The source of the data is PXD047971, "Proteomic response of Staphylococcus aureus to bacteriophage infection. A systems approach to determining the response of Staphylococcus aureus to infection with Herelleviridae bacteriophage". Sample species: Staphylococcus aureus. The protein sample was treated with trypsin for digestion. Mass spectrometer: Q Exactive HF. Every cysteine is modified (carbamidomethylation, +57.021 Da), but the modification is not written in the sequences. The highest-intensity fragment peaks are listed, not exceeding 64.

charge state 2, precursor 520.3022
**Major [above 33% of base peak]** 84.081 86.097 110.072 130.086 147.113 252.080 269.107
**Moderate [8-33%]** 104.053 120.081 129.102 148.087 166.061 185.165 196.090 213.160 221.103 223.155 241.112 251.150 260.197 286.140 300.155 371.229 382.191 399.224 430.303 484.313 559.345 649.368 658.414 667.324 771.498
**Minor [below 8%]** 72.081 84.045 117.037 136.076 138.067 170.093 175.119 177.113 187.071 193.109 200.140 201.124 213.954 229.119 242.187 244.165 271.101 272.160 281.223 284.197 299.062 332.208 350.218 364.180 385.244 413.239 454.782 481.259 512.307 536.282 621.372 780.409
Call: MHIVEGLIK
Match probability: 99%
Modified residues: none; Calculated mass: 1038.5896 Da; Mass error: +0.2 ppm; Intensity explained: 75%; Backbone bonds with an ion: 8 of 8; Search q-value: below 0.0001; Order taken from the database: none
What each peak is: y1 = 147.113 | y2 = 260.197 | y4 = 430.303 | y5 = 559.345 | y6 = 658.414 | y7 = 771.498 | y8²⁺ = 454.782 | b2 = 269.107 | b3 = 382.191 | b4 = 481.259 | b6 = 667.324 | b7 = 780.409 | y1-H2O = 129.102 | y1-NH3 = 130.086 | y2-H2O = 242.187 | b3-H2O = 364.180 | a2 = 241.112 | internal-IV-CO = 185.165 | internal-EG = 187.071 | internal-VE-CO = 201.124 | internal-IV = 213.160 | internal-HI-CO = 223.155 | internal-VE = 229.119 | internal-HI = 251.150 | internal-GLI = 284.197 | internal-VEG = 286.140 | internal-EGL = 300.155 | internal-HIV = 350.218 | internal-IVEG = 399.224 | internal-EGLI = 413.239 | Imm-V = 72.081 | Imm-E-H2O = 84.045 | Imm-K-NH3 = 84.081 | Imm-L/I = 86.097 | Imm-M = 104.053 | Imm-H = 110.072